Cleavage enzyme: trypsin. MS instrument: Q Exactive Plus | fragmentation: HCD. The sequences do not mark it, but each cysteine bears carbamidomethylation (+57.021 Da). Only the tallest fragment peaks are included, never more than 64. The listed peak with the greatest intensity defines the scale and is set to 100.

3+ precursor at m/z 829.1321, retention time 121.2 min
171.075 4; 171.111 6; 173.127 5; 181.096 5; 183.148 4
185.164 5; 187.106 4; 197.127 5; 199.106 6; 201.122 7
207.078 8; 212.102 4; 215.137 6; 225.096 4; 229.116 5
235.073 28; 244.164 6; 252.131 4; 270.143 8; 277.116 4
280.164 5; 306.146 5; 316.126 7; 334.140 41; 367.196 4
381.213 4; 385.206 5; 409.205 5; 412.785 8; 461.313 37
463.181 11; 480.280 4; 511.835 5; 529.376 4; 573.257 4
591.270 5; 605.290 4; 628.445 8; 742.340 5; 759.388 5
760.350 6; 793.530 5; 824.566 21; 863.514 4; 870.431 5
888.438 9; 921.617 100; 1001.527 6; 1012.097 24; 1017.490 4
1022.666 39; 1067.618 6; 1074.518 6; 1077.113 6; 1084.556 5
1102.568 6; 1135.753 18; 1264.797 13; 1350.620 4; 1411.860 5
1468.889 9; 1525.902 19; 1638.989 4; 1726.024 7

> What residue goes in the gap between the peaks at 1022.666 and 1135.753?
The match is leucine or isoleucine (L/I): gap 113.087, residue mass 113.084.

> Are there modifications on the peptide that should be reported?
Yes. Reportable: oxidation on M1 and deamidation on Q4.

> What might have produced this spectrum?
M(ox)SVQ(deam)PTVSLGGFEITPPVVLRLK
Confidence: 99%

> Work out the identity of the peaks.
171.075 [b2-CH4SO], 171.111 [internal LG], 173.127 [internal TV-CO], 181.096 [internal PT-H2O], 187.106 [internal SV], 197.127 [internal PV], 199.106 [internal PT], 201.122 [internal TV], 207.078 [a2], 215.137 [internal IT], 229.116 [internal VQ(deam)], 235.073 [b2], 270.143 [b3-CH4SO], 277.116 [internal FE], 306.146 [a3], 316.126 [b3-H2O], 334.140 [b3], 385.206 [internal PTVS], 412.785 [y7++], 461.313 [y8++], 463.181 [b4], 511.835 [y9++], 529.376 [y4], 628.445 [y5], 742.340 [b7-H2O], 760.350 [b7], 824.566 [y7], 863.514 [y16++], 921.617 [y8], 1012.097 [y19++], 1017.490 [b10], 1022.666 [y9], 1067.618 [y20-H2O++], 1074.518 [b11], 1135.753 [y10], 1264.797 [y11], 1350.620 [b13], 1411.860 [y12], 1468.889 [y13], 1525.902 [y14], 1638.989 [y15], 1726.024 [y16]

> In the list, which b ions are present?
b2, b3, b4, b7, b10, b11 and b13.

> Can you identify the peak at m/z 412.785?
m/z 412.785 is y7++: the last 7 residues (PVVLRLK), charge 2+.